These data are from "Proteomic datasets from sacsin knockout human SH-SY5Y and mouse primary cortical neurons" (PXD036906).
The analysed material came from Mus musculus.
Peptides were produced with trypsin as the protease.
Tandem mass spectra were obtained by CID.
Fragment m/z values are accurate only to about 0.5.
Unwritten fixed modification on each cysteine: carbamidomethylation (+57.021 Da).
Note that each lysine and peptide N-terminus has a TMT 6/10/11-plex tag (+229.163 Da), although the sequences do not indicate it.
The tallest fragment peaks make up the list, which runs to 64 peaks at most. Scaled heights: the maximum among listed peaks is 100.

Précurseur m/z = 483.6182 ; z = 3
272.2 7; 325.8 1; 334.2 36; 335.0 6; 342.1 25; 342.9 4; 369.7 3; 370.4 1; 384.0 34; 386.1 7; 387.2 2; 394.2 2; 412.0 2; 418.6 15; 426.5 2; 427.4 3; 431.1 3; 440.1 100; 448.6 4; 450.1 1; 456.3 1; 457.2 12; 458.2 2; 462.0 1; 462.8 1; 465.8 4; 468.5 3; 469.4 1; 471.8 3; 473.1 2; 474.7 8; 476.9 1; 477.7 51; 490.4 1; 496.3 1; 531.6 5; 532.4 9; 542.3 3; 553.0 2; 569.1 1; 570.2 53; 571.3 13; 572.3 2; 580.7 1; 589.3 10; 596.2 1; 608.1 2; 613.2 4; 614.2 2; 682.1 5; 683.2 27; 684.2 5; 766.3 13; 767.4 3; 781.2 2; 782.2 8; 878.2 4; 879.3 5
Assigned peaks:
m/z 272.2: y2
m/z 334.2: b4(2+)
m/z 342.1: y6(2+)
m/z 384.0: b5(2+)
m/z 386.1: y3
m/z 387.2: y3 iso1
m/z 418.6: b6-H2O(2+) or b6-NH3(2+)
m/z 440.1: y8(2+)
m/z 457.2: b2
m/z 458.2: b2 iso1
m/z 477.7: precursor-H2O(3+)
m/z 532.4: b8(2+)
m/z 542.3: a3
m/z 570.2: b3
m/z 571.3: b3 iso1
m/z 589.3: b9(2+)
m/z 683.2: y6
m/z 684.2: y6 iso1
m/z 766.3: b5
m/z 767.4: b5 iso1
m/z 782.2: y7
m/z 879.3: y8
Peptide matches:
- LNIPVSQ(-17.03)VNPR (60%)
- something unlisted (40%)
Observed mass: 1447.833 Da